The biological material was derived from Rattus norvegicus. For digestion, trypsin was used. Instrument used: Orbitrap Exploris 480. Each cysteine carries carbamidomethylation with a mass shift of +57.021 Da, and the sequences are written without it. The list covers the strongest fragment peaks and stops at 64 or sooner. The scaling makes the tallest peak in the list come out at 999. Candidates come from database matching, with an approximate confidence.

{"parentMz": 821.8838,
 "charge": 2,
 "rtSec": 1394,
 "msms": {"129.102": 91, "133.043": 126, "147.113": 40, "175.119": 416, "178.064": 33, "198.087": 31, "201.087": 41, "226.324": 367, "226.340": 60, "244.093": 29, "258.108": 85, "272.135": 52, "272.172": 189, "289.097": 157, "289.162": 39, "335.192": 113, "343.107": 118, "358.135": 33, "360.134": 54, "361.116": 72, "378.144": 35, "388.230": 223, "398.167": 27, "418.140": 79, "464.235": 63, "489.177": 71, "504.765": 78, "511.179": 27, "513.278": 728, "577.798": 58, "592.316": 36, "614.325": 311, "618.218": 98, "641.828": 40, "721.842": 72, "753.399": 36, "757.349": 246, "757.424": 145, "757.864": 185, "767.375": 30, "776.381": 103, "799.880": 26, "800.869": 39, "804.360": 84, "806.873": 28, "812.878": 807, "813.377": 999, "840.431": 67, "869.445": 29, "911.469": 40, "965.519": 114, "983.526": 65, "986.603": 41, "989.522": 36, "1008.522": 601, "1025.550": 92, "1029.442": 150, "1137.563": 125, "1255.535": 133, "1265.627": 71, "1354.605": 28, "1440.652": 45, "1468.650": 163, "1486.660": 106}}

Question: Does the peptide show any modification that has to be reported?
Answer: None to report.

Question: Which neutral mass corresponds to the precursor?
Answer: It comes to 1641.753 Da, via (m/z − 1.00728) × 2.

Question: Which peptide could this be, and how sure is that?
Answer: EACQEPASRPEVNR, firm

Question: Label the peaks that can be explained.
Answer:
y1	175.119
y2	289.162
y3	388.230
y5	614.325
y9	1025.550
y9^2+	513.278
y10^2+	577.798
y11^2+	641.828
y12^2+	721.842
b2	201.087
b3	361.116
b4	489.177
b5	618.218
b9	1029.442
b11	1255.535
b12	1354.605
b13	1468.650
y2-17	272.135
y6-17	753.399
y7-17	840.431
y8-17	911.469
y9-17	1008.522
y9-17^2+	504.765
y10-17	1137.563
y11-17	1265.627
b3-18	343.107
a13	1440.652
p-18^2+	812.878
p-17^2+	813.377
int QE	258.108
int CQ	289.097
int ACQ	360.134
int CQE	418.140
immonium C(cam)	133.043

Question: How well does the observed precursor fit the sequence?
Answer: Calculation gives m/z 821.8837, hence an error of +0.1 ppm.

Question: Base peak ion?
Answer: Peak at m/z 813.377, assigned p-17^2+: the whole peptide after loss of ammonia.

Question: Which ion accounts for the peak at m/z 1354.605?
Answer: Assignment for m/z 1354.605: b12, i.e. the first 12 residues (EACQEPASRPEV), charge 1+.